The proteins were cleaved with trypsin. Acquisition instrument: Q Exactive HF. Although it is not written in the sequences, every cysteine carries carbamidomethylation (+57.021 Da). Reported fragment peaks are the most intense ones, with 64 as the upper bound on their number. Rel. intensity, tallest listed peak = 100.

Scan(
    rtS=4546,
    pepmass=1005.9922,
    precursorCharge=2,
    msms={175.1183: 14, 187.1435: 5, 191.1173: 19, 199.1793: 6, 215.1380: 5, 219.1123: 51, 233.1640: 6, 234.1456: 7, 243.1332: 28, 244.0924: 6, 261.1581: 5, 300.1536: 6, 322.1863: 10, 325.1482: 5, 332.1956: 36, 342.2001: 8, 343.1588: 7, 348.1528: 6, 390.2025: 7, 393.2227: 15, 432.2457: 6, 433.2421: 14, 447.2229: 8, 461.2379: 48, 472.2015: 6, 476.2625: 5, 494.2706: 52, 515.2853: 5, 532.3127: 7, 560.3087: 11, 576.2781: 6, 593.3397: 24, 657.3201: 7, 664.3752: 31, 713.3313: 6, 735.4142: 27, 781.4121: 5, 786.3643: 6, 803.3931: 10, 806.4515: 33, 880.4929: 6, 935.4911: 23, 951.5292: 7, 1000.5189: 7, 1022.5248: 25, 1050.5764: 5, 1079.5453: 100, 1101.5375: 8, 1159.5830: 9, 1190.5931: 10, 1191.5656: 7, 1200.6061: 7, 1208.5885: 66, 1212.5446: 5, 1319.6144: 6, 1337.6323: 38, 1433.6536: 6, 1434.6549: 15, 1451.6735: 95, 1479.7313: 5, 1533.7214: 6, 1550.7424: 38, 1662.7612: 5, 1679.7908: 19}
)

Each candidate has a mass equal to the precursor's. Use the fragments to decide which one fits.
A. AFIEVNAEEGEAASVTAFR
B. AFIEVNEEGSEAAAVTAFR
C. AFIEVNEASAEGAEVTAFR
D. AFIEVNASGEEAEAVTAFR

B - AFIEVNEEGSEAAAVTAFR. b and y ion matches: 13 for A, 21 for B, 15 for C and 14 for D.

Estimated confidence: 99%
Identified fragments: 175.1183 (y1) | 191.1173 (a2) | 215.1380 (internal-IE-28) | 219.1123 (b2) | 233.1640 (internal-FI-28) | 243.1332 (internal-IE) | 244.0924 (internal-NE) | 261.1581 (internal-FI) | 322.1863 (y2) | 325.1482 (internal-EVN-18) | 332.1956 (b3) | 342.2001 (internal-IEV) | 343.1588 (internal-EVN) | 390.2025 (internal-FIE) | 393.2227 (y3) | 433.2421 (a4) | 461.2379 (b4) | 472.2015 (internal-EVNE) | 476.2625 (y4-18) | 494.2706 (y4) | 532.3127 (a5) | 560.3087 (b5) | 593.3397 (y5) | 657.3201 (b6-17) | 664.3752 (y6) | 735.4142 (y7) | 786.3643 (b7-17) | 803.3931 (b7) | 806.4515 (y8) | 935.4911 (y9) | 1022.5248 (y10) | 1079.5453 (y11) | 1191.5656 (y12-17) | 1208.5885 (y12) | 1319.6144 (y13-18) | 1337.6323 (y13) | 1433.6536 (y14-18) | 1434.6549 (y14-17) | 1451.6735 (y14) | 1533.7214 (y15-17) | 1550.7424 (y15) | 1662.7612 (y16-17) | 1679.7908 (y16)